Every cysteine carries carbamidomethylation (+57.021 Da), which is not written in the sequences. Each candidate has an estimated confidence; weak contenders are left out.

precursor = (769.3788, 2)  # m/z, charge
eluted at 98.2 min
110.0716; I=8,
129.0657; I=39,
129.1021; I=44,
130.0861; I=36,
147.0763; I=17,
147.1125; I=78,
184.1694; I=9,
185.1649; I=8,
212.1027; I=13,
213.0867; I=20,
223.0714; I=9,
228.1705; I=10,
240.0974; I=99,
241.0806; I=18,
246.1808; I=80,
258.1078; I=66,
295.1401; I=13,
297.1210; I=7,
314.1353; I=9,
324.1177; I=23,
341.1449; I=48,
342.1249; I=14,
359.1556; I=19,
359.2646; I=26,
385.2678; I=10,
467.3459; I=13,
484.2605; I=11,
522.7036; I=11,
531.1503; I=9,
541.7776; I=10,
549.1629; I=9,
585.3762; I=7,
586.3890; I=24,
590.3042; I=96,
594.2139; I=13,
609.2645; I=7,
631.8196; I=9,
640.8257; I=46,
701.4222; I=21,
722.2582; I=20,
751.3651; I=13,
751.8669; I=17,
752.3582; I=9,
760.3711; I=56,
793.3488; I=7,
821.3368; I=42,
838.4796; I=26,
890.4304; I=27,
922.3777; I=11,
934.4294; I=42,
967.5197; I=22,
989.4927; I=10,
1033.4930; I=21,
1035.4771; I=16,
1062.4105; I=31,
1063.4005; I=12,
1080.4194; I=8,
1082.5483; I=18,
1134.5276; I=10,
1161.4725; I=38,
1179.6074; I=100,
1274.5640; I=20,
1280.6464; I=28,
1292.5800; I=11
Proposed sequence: EQTPDEHDQVIVK - near certain, 99%
Modified residues: none
Monoisotopic mass: 1536.7420 Da
Mass error: +0.7 ppm
Matched intensity: 72%
Backbone bonds with an ion: 11 of 12
Source protein: Insulin-like growth factor 2 mRNA-binding protein 1 (igf2bp1, Q08CK7)
Position in protein: 528-540
Measured neutral mass: 1536.743 Da
Residues whose order the peaks leave open: E1-Q2
Peaks accounted for: imm H 110.07 | y1-H2O 129.10 | y1-NH3 130.09 | y1 147.11 | PD internal 213.09 | y2-H2O 228.17 | b2-H2O 240.10 | b2-NH3 241.08 | y2 246.18 | b2 258.11 | TPD internal 314.14 | b3-H2O 341.14 | b3-NH3 342.12 | b3 359.16 | y3 359.26 | y8^2+ 484.26 | y9^2+ 541.78 | y5 586.39 | y10^2+ 590.30 | PDEHD internal 594.21 | y11-H2O^2+ 631.82 | y11^2+ 640.83 | y6 701.42 | prec-H2O^2+ 760.37 | y7 838.48 | y8 967.52 | b9-H2O 1062.41 | b9-NH3 1063.40 | b9 1080.42 | y9 1082.55 | b10-H2O 1161.47 | y10 1179.61 | b11-H2O 1274.56 | y11 1280.65 | b11 1292.58

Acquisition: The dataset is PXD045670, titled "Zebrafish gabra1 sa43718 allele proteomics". Organism(s): Danio rerio. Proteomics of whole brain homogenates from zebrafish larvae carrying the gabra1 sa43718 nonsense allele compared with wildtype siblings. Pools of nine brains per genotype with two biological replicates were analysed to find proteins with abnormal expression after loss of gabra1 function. Recorded for this sample: material: whole brain homogenate. Proteolytic enzyme: trypsin. Acquisition was done on Q Exactive.